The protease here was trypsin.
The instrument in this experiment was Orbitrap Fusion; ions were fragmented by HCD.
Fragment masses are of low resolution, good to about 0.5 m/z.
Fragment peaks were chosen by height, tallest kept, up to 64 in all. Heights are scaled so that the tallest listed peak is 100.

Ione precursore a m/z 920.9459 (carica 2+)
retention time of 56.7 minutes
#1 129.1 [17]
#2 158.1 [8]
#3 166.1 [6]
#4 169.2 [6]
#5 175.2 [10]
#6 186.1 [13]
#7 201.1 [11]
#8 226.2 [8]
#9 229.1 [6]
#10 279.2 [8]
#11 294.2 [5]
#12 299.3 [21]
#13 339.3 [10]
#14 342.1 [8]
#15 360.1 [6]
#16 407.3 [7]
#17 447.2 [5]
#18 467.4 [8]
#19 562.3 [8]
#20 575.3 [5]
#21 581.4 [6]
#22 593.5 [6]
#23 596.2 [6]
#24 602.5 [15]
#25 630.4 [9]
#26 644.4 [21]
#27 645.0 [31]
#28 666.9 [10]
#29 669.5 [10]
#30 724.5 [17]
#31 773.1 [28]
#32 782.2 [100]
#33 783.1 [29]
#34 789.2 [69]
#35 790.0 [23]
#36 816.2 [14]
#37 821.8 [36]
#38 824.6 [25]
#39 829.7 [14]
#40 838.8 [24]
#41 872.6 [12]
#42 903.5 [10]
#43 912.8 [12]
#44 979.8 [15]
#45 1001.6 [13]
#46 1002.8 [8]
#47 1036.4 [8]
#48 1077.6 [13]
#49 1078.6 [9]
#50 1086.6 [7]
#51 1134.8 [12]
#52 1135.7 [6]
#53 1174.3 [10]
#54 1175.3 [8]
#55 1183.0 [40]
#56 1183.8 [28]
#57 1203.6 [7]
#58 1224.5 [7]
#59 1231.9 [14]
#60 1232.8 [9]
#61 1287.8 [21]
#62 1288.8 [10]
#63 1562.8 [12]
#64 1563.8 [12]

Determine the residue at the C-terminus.
F, phenylalanine.

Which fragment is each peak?
y1 = 166.1, b2 = 226.2, y2 = 279.2, b3 = 339.3, b4 = 467.4, a5 or b10++ = 602.5, b5 = 630.4, b11++ = 666.9, b12++ = 724.5, b13++ = 782.2, b7 = 872.6, precursor-NH3++ = 912.8, b8 = 1001.6, b8 isotope = 1002.8, b10 = 1203.6, b13 = 1562.8, b13 isotope = 1563.8

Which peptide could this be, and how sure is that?
  KPIKYLEESDEDDLF (0.99)

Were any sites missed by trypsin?
Cleavage was missed after K4, for a total of 1.

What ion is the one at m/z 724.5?
The peak at m/z 724.5 is the ion b12++, which here means the first 12 residues (KPIKYLEESDED), charge 2+.